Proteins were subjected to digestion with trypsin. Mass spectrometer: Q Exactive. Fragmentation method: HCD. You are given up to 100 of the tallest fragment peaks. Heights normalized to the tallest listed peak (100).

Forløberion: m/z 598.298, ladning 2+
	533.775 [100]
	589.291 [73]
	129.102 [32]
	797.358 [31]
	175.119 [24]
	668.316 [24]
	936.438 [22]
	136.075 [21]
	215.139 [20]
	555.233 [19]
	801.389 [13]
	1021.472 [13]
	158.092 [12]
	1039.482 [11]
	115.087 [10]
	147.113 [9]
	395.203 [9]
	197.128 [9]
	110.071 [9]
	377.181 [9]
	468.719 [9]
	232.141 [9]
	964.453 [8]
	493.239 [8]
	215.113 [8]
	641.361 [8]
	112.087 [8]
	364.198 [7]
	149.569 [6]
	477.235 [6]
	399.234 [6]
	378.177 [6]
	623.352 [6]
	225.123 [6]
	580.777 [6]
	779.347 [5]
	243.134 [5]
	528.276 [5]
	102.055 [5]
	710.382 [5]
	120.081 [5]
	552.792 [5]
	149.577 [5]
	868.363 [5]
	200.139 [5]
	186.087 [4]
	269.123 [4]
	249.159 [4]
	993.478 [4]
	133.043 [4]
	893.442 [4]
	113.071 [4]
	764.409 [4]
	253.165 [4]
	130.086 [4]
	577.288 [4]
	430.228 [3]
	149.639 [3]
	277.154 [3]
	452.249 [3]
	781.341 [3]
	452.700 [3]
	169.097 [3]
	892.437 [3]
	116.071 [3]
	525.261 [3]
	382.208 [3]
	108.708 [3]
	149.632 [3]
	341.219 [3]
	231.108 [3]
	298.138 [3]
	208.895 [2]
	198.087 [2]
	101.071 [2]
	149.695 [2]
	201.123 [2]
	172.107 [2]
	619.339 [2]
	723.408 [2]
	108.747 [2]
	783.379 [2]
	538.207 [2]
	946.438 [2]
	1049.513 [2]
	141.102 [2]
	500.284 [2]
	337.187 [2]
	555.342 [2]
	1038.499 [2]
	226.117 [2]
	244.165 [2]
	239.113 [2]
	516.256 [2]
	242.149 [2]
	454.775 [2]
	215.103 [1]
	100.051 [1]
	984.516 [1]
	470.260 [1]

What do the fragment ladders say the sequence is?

The neutral mass of the precursor (m/z 598.298, 2+) is 1194.581 Da.

y series (read from the C-terminus; start 19.018, water plus a proton):
y1 175.119: +156.101 = R
y2 232.141: +57.022 = G
y3 395.203: +163.062 = Y
y4 555.233: +160.030 = C(+57.02)
y5 668.316: +113.083 = L/I
y6 797.358: +129.042 = E
From the final y ion to the full peptide (MH+): 398.23 = an unresolved gap

b fragments, read from the N-terminus, starting with one proton (1.007):
b2 243.134: +242.127 = a mass that would fit E + L/I, or K + N
b3 399.234: +156.100 = R
b4 528.276: +129.042 = E
b5 641.361: +113.085 = L/I
b6 801.389: +160.028 = C(+57.02)
b7 964.453: +163.064 = Y
b8 1021.472: +57.019 = G
Last b ion to MH+ minus water: 156.11 = R

The steps fix [gap 242.127]RELC(+57.02)YGR, where a mass stands for residues that they leave open. Each L may be isoleucine.

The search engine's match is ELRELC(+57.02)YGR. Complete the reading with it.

242.127 Da is EL, whose residues add up to 242.127.
Total: 1194.582 Da calculated, 1194.581 Da from the precursor.

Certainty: firm, 99%
Fragment assignments:
  175.119 y1 +R
  232.141 y2 +G
  395.203 y3 +Y
  555.233 y4 +C(+57.02)
  668.316 y5 +L
  797.358 y6 +E
  477.235 y7 2+ +R
  533.775 y8 2+ +L
  243.134 b2 +EL
  399.234 b3 +R
  528.276 b4 +E
  641.361 b5 +L
  801.389 b6 +C(+57.02)
  964.453 b7 +Y
  1021.472 b8 +G
  158.092 y1-NH3
  215.113 y2-NH3
  378.177 y3-NH3
  538.207 y4-NH3
  779.347 y6-H2O
  936.438 y7-NH3
  468.719 y7-NH3 2+
  1049.513 y8-NH3
  525.261 y8-NH3 2+
  225.123 b2-H2O
  382.208 b3-NH3
  623.352 b5-H2O
  783.379 b6-H2O
  946.438 b7-H2O
  102.055 a1
  215.139 a2
  500.284 a4
  993.478 a8
  589.291 precursor-H2O 2+
  112.087 immonium R-NH3
  133.043 immonium C(cam)
  136.075 immonium Y